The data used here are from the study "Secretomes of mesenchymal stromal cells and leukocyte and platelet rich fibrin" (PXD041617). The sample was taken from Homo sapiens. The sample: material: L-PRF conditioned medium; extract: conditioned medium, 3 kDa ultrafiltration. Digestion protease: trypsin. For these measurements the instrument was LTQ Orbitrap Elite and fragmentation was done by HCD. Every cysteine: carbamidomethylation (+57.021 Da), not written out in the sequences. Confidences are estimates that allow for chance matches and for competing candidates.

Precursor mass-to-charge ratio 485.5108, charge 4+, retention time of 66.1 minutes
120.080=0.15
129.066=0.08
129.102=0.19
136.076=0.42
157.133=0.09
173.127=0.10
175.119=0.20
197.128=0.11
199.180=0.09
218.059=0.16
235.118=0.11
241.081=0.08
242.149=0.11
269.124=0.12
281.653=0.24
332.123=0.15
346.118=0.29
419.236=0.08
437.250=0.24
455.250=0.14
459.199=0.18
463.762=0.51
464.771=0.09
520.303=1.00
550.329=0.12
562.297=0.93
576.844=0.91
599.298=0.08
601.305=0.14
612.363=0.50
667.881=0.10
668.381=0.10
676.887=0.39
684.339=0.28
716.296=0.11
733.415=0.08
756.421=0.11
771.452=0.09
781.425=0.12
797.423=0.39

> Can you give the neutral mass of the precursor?
First m/z − 1.00728, then × 4: 1938.014 Da.

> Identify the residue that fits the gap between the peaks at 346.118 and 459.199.
The step is 113.081; leucine or isoleucine (L/I) has residue mass 113.084 and matches it.

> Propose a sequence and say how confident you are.
GCQLQEALLQQERPIR (confidence 99%)

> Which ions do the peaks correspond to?
y1 175.119, y7++ 463.762, y8++ 520.303, y9++ 576.844, y10++ 612.363, y11++ 676.887, b2 218.059, b3 346.118, b4 459.199, b6 716.296, y6-NH3 781.425, y7-NH3++ 455.250, y11-H2O++ 667.881, QL internal 242.149, y11-H2O++ isotope 668.381

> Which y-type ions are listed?
y1, y7, y8, y9, y10 and y11.